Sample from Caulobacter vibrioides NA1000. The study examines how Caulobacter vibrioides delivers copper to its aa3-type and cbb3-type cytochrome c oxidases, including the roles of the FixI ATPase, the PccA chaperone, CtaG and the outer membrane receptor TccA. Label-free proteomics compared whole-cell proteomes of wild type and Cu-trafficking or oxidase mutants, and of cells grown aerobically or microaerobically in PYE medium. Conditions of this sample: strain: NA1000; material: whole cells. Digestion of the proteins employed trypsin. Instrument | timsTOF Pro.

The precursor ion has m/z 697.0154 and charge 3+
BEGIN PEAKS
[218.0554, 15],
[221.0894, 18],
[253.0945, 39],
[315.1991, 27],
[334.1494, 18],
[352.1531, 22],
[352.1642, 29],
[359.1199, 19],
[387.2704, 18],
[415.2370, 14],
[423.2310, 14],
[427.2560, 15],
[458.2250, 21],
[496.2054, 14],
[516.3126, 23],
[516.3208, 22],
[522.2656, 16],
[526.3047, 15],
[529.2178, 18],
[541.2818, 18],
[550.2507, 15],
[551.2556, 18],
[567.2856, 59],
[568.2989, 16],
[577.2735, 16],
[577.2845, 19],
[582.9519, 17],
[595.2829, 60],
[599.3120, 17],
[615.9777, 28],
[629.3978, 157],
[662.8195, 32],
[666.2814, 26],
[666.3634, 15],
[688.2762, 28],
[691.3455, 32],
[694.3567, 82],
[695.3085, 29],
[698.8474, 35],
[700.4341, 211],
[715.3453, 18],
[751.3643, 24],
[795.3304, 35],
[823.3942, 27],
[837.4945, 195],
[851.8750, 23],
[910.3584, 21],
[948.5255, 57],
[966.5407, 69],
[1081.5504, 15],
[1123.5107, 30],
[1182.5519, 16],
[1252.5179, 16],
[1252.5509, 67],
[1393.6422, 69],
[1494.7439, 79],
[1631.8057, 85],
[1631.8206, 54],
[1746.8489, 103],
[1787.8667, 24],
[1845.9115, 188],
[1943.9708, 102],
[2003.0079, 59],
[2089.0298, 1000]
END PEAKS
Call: SGVVDHVAENDEHALEIVR (firm)
Calculated monoisotopic mass: 2088.0236 Da
Precursor mass error: +0.4 ppm
Bond coverage: 13 of 18
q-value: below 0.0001
Source protein: Methylcrotonyl-CoA carboxylase carboxyl transferase subunit (CCNA_02252, A0A0H3CBL1)
Organism: Caulobacter vibrioides
Precursor neutral mass: 2088.024 Da
Peak assignments:
BEGIN PEAKS
[218.0554, 15] [none],
[221.0894, 18] [none],
[253.0945, 39] [int(DH)],
[315.1991, 27] [y_5++],
[334.1494, 18] [none],
[352.1531, 22] [none],
[352.1642, 29] [int(VDH)],
[359.1199, 19] [int(END)],
[387.2704, 18] [y_3],
[415.2370, 14] [none],
[423.2310, 14] [none],
[427.2560, 15] [int(ALEI)],
[458.2250, 21] [b_5],
[496.2054, 14] [none],
[516.3126, 23] [y_4],
[516.3208, 22] [none],
[522.2656, 16] [none],
[526.3047, 15] [none],
[529.2178, 18] [none],
[541.2818, 18] [y_9++],
[550.2507, 15] [none],
[551.2556, 18] [none],
[567.2856, 59] [a_6],
[568.2989, 16] [none],
[577.2735, 16] [b_6-H2O],
[577.2845, 19] [none],
[582.9519, 17] [none],
[595.2829, 60] [b_6],
[599.3120, 17] [none],
[615.9777, 28] [y_16+++],
[629.3978, 157] [y_5],
[662.8195, 32] [y_11++],
[666.2814, 26] [none],
[666.3634, 15] [none],
[688.2762, 28] [none],
[691.3455, 32] [precursor-NH3+++],
[694.3567, 82] [b_7],
[695.3085, 29] [b_13++],
[698.8474, 35] [none],
[700.4341, 211] [y_6],
[715.3453, 18] [none],
[751.3643, 24] [none],
[795.3304, 35] [none],
[823.3942, 27] [none],
[837.4945, 195] [y_7],
[851.8750, 23] [b_16++],
[910.3584, 21] [none],
[948.5255, 57] [y_8-H2O],
[966.5407, 69] [y_8],
[1081.5504, 15] [y_9],
[1123.5107, 30] [b_11],
[1182.5519, 16] [none],
[1252.5179, 16] [none],
[1252.5509, 67] [b_12],
[1393.6422, 69] [none],
[1494.7439, 79] [y_13],
[1631.8057, 85] [none],
[1631.8206, 54] [y_14],
[1746.8489, 103] [y_15],
[1787.8667, 24] [none],
[1845.9115, 188] [y_16],
[1943.9708, 102] [none],
[2003.0079, 59] [none],
[2089.0298, 1000] [precursor]
END PEAKS